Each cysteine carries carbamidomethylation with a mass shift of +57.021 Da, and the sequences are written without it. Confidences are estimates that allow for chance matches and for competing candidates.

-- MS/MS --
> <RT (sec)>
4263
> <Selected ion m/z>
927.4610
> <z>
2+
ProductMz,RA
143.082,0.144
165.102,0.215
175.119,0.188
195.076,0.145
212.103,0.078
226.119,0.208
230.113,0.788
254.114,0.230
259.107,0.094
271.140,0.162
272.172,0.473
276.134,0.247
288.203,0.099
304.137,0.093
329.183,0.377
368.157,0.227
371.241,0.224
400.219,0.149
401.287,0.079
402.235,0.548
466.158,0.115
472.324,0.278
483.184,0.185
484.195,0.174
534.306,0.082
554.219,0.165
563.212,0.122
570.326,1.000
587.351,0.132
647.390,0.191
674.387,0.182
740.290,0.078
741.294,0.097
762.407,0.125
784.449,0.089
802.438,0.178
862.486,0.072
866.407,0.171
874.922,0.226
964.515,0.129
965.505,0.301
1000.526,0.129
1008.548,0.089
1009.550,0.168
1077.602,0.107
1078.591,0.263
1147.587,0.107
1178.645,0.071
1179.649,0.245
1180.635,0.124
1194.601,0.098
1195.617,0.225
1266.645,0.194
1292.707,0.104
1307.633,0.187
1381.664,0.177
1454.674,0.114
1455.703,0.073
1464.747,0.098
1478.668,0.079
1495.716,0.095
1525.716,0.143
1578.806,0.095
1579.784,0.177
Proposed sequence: TQVAFCFSETIPAPTGK
How sure: 99%
Alternatives: n/a
PTMs: only the fixed ones | Monoisotopic mass: 1852.9029 Da | Explained intensity: 32% | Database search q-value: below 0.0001
Peak identities: 402.235 y4; 570.326 y6; 784.449 y8; 1000.526 y10; 1147.587 y11; 1307.633 y12; 1454.674 y13; 1525.716 y14; 230.113 b2; 329.183 b3; 400.219 b4; 1381.664 b12; 212.103 b2-H2O
Probable second peptide in the scan: FQDGDLTLYQSNAILR, 2+, precursor 927.47. Ions: 175.119 y1; 276.134 b2; 288.203 y2; 401.287 y3; 472.324 y4; 563.212 b5; 964.515 y8; 1077.602 y9; 1178.645 y10; 1578.806 y14

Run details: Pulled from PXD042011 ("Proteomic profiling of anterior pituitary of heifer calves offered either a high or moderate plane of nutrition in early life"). The biological material was derived from Bos taurus. Experimental condition: material: anterior pituitary; time: 21 weeks of age. Peptides were produced with trypsin as the protease. Instrument: Q Exactive HF; fragmentation: HCD.